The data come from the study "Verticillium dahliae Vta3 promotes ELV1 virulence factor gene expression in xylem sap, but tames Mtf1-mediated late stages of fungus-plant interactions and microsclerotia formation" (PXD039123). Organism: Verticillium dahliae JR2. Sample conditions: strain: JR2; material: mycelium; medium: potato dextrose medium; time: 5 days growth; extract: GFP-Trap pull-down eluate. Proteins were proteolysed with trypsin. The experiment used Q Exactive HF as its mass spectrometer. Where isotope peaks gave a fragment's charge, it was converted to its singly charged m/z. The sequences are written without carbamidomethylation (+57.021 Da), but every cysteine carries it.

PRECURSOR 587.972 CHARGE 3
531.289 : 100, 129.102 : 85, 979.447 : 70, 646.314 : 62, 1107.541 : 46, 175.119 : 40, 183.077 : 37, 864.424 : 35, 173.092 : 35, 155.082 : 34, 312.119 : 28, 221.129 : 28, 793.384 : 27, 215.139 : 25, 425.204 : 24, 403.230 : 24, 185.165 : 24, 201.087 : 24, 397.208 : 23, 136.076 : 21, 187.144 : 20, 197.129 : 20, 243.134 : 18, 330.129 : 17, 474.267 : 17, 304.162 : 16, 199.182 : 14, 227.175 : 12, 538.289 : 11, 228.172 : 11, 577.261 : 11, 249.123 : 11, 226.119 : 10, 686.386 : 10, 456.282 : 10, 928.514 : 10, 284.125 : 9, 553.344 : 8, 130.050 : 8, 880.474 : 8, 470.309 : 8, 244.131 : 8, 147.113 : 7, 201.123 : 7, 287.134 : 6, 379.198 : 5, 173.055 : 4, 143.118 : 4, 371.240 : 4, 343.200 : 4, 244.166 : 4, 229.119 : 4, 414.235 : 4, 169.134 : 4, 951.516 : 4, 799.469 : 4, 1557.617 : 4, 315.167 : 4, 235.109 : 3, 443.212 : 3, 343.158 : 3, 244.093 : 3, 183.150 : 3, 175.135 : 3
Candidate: EAEILVKDAFDGAVER (firm, 99%)
Mods: none
Elemental formula: C77H124N20O27
Monoisotopic mass: 1760.8945 Da
Cleavages seen: 13 of 15
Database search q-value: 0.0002
Order not fixed by the main ion series: E1-A2, L5-V6
Matched peaks:
175.119 y1
304.162 y2
403.230 y3
474.267 y4
531.289 y5
646.314 y6
793.384 y7
864.424 y8
979.447 y9
1107.541 y10
201.087 b2
330.129 b3
443.212 b4
287.134 y2-NH3
183.077 b2-H2O
312.119 b3-H2O
425.204 b4-H2O
538.289 b5-H2O
880.474 b8-H2O
951.516 b9-H2O
173.092 a2
173.055 internal-DG
199.182 internal-IL-CO
201.123 internal-VE-CO
215.139 internal-EI-CO
227.175 internal-IL
228.172 internal-VK
229.119 internal-VE
243.134 internal-EI
244.093 internal-DGA
244.131 internal-KD
315.167 internal-KDA
343.158 internal-DGAV
343.200 internal-VKD
414.235 internal-VKDA
456.282 internal-LVKD